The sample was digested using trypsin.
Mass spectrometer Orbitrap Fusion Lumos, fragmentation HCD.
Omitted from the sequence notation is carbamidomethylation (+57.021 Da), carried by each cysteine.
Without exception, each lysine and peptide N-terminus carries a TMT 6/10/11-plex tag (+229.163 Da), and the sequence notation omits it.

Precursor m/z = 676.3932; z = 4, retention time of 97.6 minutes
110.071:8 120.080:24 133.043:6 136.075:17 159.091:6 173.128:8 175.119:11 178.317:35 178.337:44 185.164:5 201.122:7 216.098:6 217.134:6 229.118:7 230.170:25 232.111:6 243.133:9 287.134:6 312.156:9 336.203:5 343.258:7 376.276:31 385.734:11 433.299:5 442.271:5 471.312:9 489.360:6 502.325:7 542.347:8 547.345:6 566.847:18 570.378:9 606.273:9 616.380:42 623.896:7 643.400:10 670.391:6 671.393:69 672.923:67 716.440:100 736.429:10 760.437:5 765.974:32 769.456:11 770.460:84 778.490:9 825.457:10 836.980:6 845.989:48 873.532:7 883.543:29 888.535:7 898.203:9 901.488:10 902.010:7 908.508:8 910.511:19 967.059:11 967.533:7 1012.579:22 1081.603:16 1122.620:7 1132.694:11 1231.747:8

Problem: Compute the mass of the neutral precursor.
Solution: 2701.544 Da, obtained as 4 × (m/z − 1.00728).

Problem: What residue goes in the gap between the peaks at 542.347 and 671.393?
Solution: Measured gap 129.046 versus residue mass 129.043: a match to glutamate (E).

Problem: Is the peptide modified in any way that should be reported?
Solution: No modifications to list.

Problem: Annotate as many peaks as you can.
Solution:
175.119	y1 +R
502.325	y7++
1132.694	y8 +E
566.847	y8++
1231.747	y9 +V
616.380	y9++
672.923	y10++ +L
716.440	y11++ +S
765.974	y12++ +V
845.989	y13++ +C
910.511	y14++ +E
967.059	y15++ +L
343.258	b1 +L
471.312	b2 +Q
542.347	b3 +A
671.393	b4 +E
770.460	b5 +V
883.543	b6 +L
1012.579	b7 +E
873.532	y6-NH3
836.980	y13-H2O++
643.400	a4
173.128	SL-CO internal
201.122	SL internal
229.118	EV internal
243.133	LE internal
133.043	imm C(cam)
230.170	intact tag

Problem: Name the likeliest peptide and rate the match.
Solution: LQAEVLECVSLVELTSLKGR [almost certain]

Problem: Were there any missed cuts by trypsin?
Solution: Yes, 1; the enzyme did not cut after K18.